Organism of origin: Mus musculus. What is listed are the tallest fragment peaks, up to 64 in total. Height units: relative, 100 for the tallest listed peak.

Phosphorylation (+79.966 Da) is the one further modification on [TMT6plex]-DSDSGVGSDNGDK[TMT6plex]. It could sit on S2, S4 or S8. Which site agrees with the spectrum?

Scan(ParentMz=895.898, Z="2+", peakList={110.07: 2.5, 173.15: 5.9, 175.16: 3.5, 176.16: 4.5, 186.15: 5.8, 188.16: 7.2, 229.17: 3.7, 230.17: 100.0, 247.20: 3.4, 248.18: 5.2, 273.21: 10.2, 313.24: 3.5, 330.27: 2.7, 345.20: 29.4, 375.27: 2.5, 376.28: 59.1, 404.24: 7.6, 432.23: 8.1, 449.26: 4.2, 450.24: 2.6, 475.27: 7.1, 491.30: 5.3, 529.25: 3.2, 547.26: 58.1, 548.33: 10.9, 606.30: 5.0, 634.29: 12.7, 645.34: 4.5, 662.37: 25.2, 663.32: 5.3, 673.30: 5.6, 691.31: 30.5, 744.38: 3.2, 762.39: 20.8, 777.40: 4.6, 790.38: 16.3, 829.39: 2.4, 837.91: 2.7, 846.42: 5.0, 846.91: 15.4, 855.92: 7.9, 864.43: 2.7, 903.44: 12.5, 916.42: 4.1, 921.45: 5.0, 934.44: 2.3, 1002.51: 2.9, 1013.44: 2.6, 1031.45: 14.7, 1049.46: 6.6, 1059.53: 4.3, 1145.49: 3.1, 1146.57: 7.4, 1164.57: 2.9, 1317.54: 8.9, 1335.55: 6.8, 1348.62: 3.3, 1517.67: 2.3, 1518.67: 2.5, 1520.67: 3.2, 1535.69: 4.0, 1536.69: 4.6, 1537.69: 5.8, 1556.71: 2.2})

b4 at 634.29, b5 at 691.31 and b6 at 790.38: consistent with S8, not with S4. b3 at 547.26, b5 at 691.31 and b6 at 790.38: consistent with S8, not with S2. Modification site S8, peptide [TMT6plex]-DSDSGVGS[Phospho]DNGDK[TMT6plex].

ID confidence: very high, 99%
Peak assignments: 230.17: cleaved tag; 376.28: y1; 547.26: b3; 691.31: b5; 345.20: b1; 662.37: y4; 762.39: a6; 790.38: b6; 846.91: prec-H3PO4^2+; 1031.45: b9-H3PO4; 634.29: b4; 903.44: y7-H3PO4; 548.33: y3; 1317.54: b12-H3PO4; 432.23: b2; 404.24: a2; 1146.57: y10-H3PO4; 673.30: b5-H2O; 491.30: y2; 663.32: a5; 606.30: a4; 846.42: y6-H3PO4; 777.40: y5; 645.34: y4-NH3; 1059.53: y9-H3PO4; 916.42: b8-H3PO4; 1348.62: y12-H3PO4; 529.25: b3-H2O; 1145.49: b10-H3PO4; 1002.51: y8-H3PO4; 829.39: b7-H2O